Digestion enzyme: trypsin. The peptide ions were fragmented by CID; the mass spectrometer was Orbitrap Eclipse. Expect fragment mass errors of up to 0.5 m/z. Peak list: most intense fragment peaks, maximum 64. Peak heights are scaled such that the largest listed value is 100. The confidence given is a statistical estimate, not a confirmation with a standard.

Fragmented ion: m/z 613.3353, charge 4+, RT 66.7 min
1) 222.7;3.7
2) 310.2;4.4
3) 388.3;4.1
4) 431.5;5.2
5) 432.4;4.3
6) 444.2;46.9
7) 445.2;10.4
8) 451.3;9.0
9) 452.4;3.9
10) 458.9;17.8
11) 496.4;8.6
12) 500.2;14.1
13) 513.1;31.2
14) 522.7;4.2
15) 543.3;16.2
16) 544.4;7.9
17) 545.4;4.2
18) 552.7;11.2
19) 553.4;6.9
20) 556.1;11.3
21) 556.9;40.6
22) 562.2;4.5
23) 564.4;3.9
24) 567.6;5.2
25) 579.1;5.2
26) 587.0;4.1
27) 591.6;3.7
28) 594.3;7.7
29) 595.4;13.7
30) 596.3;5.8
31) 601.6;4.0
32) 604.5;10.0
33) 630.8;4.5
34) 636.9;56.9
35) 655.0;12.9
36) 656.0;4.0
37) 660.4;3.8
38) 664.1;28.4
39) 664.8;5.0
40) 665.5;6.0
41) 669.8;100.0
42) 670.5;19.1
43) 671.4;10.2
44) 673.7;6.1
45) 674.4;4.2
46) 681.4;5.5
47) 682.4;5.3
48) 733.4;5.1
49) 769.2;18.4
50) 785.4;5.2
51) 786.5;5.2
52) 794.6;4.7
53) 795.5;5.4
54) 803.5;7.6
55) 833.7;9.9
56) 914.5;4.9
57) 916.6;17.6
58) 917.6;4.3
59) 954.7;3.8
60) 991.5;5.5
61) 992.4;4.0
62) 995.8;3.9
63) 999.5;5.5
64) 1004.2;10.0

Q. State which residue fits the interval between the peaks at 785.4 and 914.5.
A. For a gap of 129.1, the match is glutamate (E), with residue mass 129.0.

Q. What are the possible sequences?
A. (+304.21)-WEIEELK(+304.21)ENQVPGDR 0.99

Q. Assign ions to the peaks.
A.
444.2: y4+
543.3: y5+
785.4: y7+
914.5: y8+
733.4: b3+
991.5: b5+
496.4: b5++
769.2: b7++
833.7: b8++
954.7: b10++
1004.2: b11++
445.2: y4+ isotope
544.4: y5+ isotope
992.4: b5+ isotope

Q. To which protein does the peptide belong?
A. Calmegin (CLGN, O14967), residues 95 to 109.

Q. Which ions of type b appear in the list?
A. b3, b5, b7, b8, b10 and b11.